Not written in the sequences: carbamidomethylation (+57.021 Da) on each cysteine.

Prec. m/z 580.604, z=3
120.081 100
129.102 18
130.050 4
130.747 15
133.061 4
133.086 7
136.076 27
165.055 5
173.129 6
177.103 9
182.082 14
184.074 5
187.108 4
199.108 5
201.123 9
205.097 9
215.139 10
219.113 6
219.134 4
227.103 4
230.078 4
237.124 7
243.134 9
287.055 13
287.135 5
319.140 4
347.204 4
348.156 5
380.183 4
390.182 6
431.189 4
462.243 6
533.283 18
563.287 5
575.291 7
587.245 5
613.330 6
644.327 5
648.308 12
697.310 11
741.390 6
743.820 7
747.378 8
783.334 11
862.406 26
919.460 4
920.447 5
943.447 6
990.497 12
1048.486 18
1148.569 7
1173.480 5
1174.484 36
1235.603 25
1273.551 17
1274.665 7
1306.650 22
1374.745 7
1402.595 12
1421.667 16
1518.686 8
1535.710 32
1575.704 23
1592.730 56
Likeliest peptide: FGNDASSAKDVDWTAR
Estimated probability: 0.99
Other contenders: none found
Chemical formula: C74H110N22O27 | Intensity explained: 53% | Bond coverage: 12 of 15 | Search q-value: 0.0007 | Protein: Programmed cell death protein 2-like (PDCD2L, Q9BRP1) | Protein positions: 146-161 | Observed mass: 1738.790 Da
Identified fragments: y3 347.204 | y4 533.283 | y5 648.308 | y6 747.378 | y7 862.406 | y8 990.497 | y10 1148.569 | y11 1235.603 | y12 1306.650 | y13 1421.667 | y14 1535.710 | y15 1592.730 | b2 205.097 | b3 319.140 | b13++ 697.310 | y14-NH3 1518.686 | y15-NH3 1575.704 | b9-NH3++ 431.189 | a2 177.103 | internal-ND 230.078 | imm. F 120.081

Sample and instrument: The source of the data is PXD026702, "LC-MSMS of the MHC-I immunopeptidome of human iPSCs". Sample organism: Homo sapiens. Sample conditions: strain: Fibro-iPSC; material: cells; treatment: untreated; extract: MHC class I immunoprecipitation (W6/32). No enzymatic digestion preceded the measurement of these peptides. Analysis was carried out on Q Exactive HF.